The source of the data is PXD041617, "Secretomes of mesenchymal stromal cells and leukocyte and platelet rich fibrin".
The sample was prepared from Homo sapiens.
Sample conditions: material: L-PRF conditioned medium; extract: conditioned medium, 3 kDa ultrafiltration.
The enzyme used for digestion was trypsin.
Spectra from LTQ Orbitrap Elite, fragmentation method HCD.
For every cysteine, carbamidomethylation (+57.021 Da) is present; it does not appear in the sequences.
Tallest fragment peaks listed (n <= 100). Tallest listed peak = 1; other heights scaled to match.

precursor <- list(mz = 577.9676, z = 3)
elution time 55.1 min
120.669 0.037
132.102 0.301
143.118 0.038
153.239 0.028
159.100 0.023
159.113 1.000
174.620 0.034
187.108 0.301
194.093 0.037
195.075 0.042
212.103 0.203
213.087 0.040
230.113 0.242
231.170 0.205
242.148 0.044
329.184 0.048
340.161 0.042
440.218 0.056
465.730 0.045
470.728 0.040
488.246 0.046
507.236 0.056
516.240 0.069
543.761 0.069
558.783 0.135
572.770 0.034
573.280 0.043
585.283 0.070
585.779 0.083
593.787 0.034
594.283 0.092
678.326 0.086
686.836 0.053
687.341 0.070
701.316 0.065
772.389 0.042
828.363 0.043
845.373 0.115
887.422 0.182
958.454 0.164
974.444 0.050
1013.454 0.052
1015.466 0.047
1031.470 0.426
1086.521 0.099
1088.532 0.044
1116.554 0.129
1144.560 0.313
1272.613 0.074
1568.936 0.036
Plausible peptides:
  SVAQRTEDSGLQTQVI, very high, 99%
Modified residues: none | Elemental formula: C71H122N22O28 | Error: +0.6 ppm | Bond coverage: 10 of 15 | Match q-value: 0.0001 | From protein: Talin-1 (TLN1, Q9Y490) | Organism: Homo sapiens | Stretches of unproven order: S1-V2, A3-E7
Matched peaks:
* 132.102 = y1
* 231.170 = y2
* 187.108 = b2
* 772.389 = b7
* 887.422 = b8
* 974.444 = b9
* 1031.470 = b10
* 516.240 = b10++
* 1144.560 = b11
* 1272.613 = b12
* 687.341 = b13++
* 1013.454 = b10-H2O
* 507.236 = b10-H2O++
* 678.326 = b13-H2O++
* 159.113 = a2
* 212.103 = int. QT-H2O
* 230.113 = int. QT
* 242.148 = int. LQ
* 329.184 = int. TQV